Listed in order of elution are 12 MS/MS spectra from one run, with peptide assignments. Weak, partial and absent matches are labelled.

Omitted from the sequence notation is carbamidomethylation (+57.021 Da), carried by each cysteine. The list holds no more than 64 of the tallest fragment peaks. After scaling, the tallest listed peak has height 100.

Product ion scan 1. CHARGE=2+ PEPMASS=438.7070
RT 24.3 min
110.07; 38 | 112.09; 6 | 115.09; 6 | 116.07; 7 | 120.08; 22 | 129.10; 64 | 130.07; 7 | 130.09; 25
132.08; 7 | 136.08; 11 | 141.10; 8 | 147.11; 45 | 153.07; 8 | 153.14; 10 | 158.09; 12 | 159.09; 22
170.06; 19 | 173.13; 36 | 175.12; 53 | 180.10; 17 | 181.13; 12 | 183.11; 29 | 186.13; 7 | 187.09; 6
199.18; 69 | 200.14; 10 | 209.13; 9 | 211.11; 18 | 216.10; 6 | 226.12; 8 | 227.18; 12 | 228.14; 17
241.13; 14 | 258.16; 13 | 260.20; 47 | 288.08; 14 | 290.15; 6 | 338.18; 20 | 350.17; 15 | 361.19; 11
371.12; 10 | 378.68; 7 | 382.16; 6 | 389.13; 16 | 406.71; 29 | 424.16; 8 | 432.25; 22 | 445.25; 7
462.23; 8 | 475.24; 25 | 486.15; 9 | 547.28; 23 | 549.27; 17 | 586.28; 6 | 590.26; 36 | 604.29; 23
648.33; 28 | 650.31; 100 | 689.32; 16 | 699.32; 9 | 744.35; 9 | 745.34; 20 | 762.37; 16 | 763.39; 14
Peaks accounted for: 112.09 = imm R-NH3; 158.09 = y_1-NH3; 159.09 = imm W; 175.12 = y_1; 258.16 = a_2; 290.15 = y_2; 590.26 = y_5; 689.32 = y_6
Possible identities:
* WVGNEDR via the M+1 peak (80%)
* another sequence or form (20%)

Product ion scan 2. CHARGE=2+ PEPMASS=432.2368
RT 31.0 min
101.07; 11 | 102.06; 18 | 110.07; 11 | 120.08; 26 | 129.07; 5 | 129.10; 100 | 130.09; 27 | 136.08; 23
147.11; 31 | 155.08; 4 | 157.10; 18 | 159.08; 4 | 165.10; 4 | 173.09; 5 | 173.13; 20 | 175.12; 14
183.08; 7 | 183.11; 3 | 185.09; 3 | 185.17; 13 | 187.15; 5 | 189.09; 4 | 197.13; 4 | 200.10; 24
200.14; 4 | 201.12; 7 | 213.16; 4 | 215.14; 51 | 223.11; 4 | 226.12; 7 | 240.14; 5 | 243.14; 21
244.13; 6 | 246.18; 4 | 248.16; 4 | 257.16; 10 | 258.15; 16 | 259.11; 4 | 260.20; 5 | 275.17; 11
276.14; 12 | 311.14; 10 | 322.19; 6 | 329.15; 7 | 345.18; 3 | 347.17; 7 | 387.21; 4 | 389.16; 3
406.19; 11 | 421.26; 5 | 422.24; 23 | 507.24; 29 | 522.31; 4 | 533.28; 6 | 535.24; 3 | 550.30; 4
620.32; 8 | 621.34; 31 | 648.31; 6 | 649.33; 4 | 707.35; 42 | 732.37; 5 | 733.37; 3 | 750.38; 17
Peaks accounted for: 101.07 = imm Q; 102.06 = imm E; 120.08 = imm F; 129.10 = y_1-H2O; 130.09 = y_1-NH3; 147.11 = y_1; 215.14 = a_2; 243.14 = b_2; 257.16 = y_2-H2O; 258.15 = y_2-NH3; 275.17 = y_2; 311.14 = internal EAQ-H2O; 329.15 = internal EAQ; 347.17 = internal AQF; 422.24 = y_3; 533.28 = y_4-NH3; 550.30 = y_4; 621.34 = y_5; 732.37 = y_6-H2O; 750.38 = y_6
Possible identities:
* LEAQFQK (99%)
Mass error: +4.8 ppm
Intensity explained: 54%
Order not shown by the fragments: none

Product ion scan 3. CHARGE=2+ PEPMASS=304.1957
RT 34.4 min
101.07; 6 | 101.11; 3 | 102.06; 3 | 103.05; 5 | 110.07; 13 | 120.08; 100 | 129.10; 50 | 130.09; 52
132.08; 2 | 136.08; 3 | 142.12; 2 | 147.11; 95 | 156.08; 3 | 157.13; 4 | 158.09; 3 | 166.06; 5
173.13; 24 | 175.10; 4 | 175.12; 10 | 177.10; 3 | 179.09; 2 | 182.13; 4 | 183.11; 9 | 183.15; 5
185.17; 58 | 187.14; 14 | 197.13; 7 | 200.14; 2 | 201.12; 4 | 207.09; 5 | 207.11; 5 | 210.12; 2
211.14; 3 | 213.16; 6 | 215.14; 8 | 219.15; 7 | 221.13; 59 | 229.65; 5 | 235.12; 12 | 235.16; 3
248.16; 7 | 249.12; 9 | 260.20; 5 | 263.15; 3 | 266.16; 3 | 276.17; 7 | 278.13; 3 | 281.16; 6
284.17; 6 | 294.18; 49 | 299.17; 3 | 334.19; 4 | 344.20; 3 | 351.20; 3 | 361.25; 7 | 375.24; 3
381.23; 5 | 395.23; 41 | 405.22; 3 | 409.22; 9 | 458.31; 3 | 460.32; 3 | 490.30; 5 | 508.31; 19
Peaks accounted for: none made
Possible identities: unidentified

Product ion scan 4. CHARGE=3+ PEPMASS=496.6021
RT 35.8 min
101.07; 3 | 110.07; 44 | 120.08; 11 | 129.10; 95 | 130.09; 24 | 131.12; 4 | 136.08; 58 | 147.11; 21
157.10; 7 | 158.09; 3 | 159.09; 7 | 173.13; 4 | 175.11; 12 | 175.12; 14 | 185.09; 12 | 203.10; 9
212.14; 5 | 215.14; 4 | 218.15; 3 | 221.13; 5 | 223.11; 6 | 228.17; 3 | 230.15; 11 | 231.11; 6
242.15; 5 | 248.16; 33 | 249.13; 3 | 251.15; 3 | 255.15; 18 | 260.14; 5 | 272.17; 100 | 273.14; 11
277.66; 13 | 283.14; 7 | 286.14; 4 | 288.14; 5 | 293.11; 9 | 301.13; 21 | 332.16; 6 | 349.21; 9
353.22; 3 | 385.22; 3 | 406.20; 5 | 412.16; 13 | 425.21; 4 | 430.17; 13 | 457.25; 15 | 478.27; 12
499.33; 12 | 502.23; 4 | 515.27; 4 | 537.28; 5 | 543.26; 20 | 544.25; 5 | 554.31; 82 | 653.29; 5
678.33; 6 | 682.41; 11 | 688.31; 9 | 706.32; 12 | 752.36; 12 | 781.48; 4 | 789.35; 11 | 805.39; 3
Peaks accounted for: none made
Possible identities: no peptide assigned

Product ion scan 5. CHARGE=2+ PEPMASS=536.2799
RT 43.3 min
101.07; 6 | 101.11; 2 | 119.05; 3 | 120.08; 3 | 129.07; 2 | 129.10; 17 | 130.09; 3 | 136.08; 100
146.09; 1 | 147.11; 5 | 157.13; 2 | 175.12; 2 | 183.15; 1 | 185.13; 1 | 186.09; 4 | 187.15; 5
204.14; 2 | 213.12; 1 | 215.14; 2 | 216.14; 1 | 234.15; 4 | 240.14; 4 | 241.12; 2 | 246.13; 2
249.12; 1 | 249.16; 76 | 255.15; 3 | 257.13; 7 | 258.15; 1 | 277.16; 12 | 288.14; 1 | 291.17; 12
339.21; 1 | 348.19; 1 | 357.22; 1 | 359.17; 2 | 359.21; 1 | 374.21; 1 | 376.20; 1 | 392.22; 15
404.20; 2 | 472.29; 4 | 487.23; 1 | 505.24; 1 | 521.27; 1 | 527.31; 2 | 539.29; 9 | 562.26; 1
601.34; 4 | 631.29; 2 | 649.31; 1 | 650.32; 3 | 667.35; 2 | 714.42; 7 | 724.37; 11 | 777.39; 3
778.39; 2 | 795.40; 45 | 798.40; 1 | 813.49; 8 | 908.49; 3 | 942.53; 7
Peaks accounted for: 101.07 = internal AG-CO; 101.11 = imm K; 129.07 = internal AG; 129.10 = y_1-H2O; 130.09 = y_1-NH3; 136.08 = imm Y; 147.11 = y_1; 157.13 = internal LA-CO; 185.13 = internal LA; 186.09 = internal AN; 249.16 = a_2; 277.16 = b_2; 348.19 = b_3; 724.37 = y_7; 777.39 = y_8-H2O; 795.40 = y_8; 908.49 = y_9
Possible identities:
* YLANYAAGTK (55%)
* another sequence or form (45%)
Likely co-fragmented peptide: KEVLELSPR [z=2] - 175.12 = y_1; 258.15 = b_2; 357.22 = b_3; 359.21 = y_3; 472.29 = y_4; 601.34 = y_5; 714.42 = y_6; 813.49 = y_7; 942.53 = y_8

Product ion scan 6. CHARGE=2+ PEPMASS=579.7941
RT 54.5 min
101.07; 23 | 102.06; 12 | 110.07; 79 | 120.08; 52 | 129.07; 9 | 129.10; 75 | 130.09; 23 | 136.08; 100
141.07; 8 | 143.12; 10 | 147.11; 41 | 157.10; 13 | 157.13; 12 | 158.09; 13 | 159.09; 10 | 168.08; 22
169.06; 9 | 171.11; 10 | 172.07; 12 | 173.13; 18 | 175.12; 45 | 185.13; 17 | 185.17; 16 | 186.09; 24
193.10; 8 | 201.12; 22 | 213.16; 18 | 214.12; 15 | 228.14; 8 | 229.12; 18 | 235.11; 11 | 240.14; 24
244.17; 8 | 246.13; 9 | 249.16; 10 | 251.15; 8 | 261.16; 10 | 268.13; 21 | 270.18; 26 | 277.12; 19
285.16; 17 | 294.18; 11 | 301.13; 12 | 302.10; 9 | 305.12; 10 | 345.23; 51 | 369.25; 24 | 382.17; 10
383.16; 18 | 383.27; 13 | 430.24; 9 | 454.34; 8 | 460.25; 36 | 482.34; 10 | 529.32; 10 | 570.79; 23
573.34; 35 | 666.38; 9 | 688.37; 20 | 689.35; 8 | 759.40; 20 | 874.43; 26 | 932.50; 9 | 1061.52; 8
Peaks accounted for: none made
Possible identities: unknown

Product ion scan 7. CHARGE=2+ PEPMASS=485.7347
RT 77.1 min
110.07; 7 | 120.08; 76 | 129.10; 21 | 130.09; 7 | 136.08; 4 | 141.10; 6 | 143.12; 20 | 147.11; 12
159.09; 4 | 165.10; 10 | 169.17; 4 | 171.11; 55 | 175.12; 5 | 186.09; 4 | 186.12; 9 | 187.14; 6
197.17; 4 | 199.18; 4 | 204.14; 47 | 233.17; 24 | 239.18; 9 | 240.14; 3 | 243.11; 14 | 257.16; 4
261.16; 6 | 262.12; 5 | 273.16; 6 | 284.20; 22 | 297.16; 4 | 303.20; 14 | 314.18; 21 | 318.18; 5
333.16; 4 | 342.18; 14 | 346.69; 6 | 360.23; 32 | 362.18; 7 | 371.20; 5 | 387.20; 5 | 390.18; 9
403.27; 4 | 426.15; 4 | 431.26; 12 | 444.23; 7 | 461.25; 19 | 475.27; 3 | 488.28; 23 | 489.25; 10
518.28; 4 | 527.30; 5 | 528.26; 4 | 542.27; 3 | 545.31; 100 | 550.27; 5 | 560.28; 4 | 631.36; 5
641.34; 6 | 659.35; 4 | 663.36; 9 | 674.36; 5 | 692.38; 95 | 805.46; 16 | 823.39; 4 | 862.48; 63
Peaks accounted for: 120.08 = imm F; 175.12 = y_1; 550.27 = y_4; 663.36 = y_5; 823.39 = y_6
Possible identities:
* FCLNFNR (70%)
* another sequence or form (30%)

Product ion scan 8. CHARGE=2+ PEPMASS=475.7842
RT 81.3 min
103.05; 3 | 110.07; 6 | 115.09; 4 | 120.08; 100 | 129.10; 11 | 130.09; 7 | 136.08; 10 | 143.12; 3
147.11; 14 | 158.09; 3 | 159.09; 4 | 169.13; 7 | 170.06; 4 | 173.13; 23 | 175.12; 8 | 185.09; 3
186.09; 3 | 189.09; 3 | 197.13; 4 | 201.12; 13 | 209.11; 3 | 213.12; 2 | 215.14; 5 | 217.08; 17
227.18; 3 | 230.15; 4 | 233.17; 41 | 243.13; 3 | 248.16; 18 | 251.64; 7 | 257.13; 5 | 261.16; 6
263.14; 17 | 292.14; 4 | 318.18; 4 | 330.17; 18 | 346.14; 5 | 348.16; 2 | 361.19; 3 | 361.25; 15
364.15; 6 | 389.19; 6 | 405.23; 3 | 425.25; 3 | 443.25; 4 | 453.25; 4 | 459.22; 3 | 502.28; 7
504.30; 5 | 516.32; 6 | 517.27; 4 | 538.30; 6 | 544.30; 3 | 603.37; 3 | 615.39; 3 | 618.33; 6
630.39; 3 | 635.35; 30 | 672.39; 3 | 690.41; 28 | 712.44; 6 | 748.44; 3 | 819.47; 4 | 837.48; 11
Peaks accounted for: 120.08 = imm F; 129.10 = y_1-H2O; 130.09 = y_1-NH3; 147.11 = y_1; 189.09 = internal SE-CO; 197.13 = internal LT-H2O; 215.14 = internal LT; 217.08 = internal SE; 227.18 = internal IL; 230.15 = y_2-H2O; 233.17 = a_2; 243.13 = internal EI; 248.16 = y_2; 261.16 = b_2; 330.17 = internal SEI; 346.14 = internal FSE-H2O; 361.25 = y_3; 364.15 = internal FSE; 443.25 = internal SEIL; 459.22 = b_4-H2O; 603.37 = y_5; 672.39 = y_6-H2O; 690.41 = y_6; 819.47 = y_7-H2O; 837.48 = y_7
Possible identities:
* LFSEILTK (95%)
Mass error: +5.7 ppm
Intensity explained: 59%
Order not shown by the fragments: E4-I5
Likely co-fragmented peptide: GPHIVPLPVANAIK [z=3] - 292.14 = b_3; 405.23 = b_4; 504.30 = b_5; 516.32 = y_5; 615.39 = y_6; 712.44 = y_7

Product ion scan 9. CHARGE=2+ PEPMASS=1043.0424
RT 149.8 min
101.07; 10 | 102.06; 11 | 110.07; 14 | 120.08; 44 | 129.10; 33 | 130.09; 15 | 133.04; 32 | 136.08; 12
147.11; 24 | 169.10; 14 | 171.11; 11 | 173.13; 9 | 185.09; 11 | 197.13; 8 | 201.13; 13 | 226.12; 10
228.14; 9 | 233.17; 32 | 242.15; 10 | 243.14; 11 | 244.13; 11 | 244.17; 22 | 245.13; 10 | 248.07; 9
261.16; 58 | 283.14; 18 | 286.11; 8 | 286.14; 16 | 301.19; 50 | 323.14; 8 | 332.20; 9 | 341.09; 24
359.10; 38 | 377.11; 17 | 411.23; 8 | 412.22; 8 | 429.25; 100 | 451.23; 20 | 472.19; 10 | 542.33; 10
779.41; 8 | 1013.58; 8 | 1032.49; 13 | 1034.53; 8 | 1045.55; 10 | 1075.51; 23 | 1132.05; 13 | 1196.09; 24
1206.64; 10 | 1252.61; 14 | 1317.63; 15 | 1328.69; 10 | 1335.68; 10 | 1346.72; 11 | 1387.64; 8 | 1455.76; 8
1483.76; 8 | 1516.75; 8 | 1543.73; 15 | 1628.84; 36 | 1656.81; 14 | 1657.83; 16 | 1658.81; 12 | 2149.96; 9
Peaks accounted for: none made
Possible identities: unassigned

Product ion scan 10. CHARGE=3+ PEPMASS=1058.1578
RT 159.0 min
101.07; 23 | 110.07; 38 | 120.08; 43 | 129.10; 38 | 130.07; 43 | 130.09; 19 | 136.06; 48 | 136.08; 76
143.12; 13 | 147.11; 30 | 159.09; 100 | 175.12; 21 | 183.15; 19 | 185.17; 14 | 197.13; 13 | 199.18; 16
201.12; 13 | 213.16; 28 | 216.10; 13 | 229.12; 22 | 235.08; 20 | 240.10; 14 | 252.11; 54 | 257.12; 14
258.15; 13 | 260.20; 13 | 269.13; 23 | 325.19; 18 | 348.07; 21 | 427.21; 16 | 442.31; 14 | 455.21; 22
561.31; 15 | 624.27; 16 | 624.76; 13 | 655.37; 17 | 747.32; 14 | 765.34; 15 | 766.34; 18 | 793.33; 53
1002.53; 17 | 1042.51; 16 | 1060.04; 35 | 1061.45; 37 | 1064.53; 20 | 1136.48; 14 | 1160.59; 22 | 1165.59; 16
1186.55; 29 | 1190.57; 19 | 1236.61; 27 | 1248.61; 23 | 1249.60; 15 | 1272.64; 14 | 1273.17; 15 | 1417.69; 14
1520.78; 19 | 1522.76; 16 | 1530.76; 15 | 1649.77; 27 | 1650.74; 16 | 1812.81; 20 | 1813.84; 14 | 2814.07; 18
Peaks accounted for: 110.07 = imm H; 120.08 = imm F; 129.10 = y_1-H2O; 130.09 = y_1-NH3; 136.08 = imm Y; 147.11 = y_1; 159.09 = imm W; 235.08 = b_2-NH3; 252.11 = b_2; 260.20 = y_2; 269.13 = internal PGN; 561.31 = y_4; 624.27 = b_11^2; 765.34 = a_7; 793.33 = b_7; 1061.45 = b_10; 1160.59 = y_9; 1190.57 = y_19^2; 1649.77 = y_13; 1812.81 = y_14
Possible identities:
* NHGSSFYPGNWLYESWSENDLKDWLK (90%)
Mass error: +4.8 ppm
Intensity explained: 45%
Order not shown by the fragments: N1-H2, G3-Y7, P8-N10, E14-S17, E18-K22, D23-W24

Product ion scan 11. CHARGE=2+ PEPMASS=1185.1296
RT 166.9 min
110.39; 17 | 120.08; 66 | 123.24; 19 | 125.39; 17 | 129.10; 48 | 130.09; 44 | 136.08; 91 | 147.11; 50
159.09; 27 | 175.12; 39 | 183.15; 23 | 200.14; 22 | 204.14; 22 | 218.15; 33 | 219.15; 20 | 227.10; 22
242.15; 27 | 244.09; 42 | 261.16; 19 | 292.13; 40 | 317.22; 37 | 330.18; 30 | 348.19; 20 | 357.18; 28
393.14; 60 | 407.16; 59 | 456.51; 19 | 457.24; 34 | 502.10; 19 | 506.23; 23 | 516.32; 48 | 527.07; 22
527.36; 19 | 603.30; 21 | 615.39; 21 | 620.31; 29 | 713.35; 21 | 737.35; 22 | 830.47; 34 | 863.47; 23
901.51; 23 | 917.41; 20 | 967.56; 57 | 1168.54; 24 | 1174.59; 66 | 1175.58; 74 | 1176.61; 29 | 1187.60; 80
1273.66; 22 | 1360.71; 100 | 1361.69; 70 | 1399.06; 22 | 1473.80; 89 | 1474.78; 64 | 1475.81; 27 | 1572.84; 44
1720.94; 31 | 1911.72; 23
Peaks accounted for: none made
Possible identities: none found
Several fragments fit a peptide of similar m/z: YQDAGLFVISVSGEASQVAQGIK [z=2] - 147.11 = y_1; 292.13 = b_2; 317.22 = y_3; 516.32 = y_5; 830.47 = y_8; 901.51 = y_9; 1360.71 = y_14

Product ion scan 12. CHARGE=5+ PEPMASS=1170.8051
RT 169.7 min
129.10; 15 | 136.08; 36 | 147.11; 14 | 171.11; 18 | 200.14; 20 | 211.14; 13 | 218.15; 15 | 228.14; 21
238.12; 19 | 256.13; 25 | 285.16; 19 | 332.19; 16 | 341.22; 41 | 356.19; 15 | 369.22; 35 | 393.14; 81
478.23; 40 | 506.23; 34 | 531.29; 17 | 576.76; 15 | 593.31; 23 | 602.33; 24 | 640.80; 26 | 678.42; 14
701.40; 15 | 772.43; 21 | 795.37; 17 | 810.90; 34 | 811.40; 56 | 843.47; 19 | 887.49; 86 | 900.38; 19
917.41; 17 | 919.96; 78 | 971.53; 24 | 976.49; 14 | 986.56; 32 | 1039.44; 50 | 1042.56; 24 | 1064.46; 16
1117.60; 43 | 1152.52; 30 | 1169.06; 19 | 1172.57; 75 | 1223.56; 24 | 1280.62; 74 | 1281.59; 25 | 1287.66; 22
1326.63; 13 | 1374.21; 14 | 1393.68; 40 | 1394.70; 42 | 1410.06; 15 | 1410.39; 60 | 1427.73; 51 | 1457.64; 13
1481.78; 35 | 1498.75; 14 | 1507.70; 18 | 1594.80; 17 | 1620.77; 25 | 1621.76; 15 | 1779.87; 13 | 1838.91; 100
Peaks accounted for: none made
Possible identities: no peptide assigned

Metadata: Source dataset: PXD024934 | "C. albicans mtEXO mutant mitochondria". Derived from Candida albicans. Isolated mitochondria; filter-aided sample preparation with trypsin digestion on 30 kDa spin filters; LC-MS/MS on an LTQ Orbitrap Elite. Sample conditions: material: isolated mitochondria; extract: FASP trypsin digest. Digestion enzyme: trypsin. Instrument: LTQ Orbitrap Elite (fragmentation by HCD).